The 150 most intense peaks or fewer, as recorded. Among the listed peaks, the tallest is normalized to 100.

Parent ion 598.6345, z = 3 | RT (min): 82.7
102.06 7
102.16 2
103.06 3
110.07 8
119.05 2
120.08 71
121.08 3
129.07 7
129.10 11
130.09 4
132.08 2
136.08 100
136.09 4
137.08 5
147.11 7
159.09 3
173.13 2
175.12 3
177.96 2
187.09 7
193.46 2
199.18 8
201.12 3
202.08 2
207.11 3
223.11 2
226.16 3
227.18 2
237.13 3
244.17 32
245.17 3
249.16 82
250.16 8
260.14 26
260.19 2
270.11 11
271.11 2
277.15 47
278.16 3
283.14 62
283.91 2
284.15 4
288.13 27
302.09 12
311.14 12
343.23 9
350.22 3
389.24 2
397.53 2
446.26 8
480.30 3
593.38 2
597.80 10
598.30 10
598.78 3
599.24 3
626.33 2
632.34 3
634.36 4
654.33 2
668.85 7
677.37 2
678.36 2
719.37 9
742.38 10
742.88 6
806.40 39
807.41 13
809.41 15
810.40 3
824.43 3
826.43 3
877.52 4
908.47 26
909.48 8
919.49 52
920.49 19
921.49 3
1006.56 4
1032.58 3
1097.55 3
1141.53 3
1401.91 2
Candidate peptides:
1. FYFSNEENGLLHVPK 0.99
Formula: C84H120N20O24; Precursor error: +1.8 ppm; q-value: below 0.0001; Protein: ER membrane protein complex subunit 3 (At4g12590, Q9SU27); Residues: 77-91; Species: Arabidopsis thaliana; Observed mass: 1792.882 Da; Residues the ladder does not order: F1-Y2, S4-E6, N8-L10
Peak identities: 147.11 y1; 244.17 y2; 343.23 y3; 480.30 y4; 593.38 y5; 877.52 y8; 1006.56 y9; 668.85 y12(2+); 742.38 y13(2+); 311.14 b2; 129.10 y1-18; 130.09 y1-17; 226.16 y2-18; 283.14 a2; 199.18 internal-LL-28; 202.08 internal-SN; 227.18 internal-LL; 237.13 internal-HV; 350.22 internal-LHV; 102.06 imm(E); 110.07 imm(H); 120.08 imm(F); 136.08 imm(Y); 121.08 imm(F)+i; 137.08 imm(Y)+i; 245.17 y2+i; 284.15 a2+i; 742.88 y13(2+)+i
Probable second peptide in the scan: YLISSWGIEK (2+), giving 277.15 b2; 389.24 y3; 446.26 y4; 632.34 y5; 719.37 y6; 806.40 y7; 807.41 b7; 919.49 y8; 920.49 b8; 1032.58 y9

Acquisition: Sample: Arabidopsis thaliana. Tissues homogenized, trypsin digested; full proteome fractionated by hydrophilic strong anion exchange (24 fractions), phosphopeptides IMAC-enriched and basic RP fractionated; native SEC (Superose 6, 80 fractions); DDA on Q Exactive HF. Recorded for this sample: strain: Columbia-0; genotype: wild type. The protease here was trypsin. The peptide ions were fragmented by HCD; the mass spectrometer was Q Exactive HF.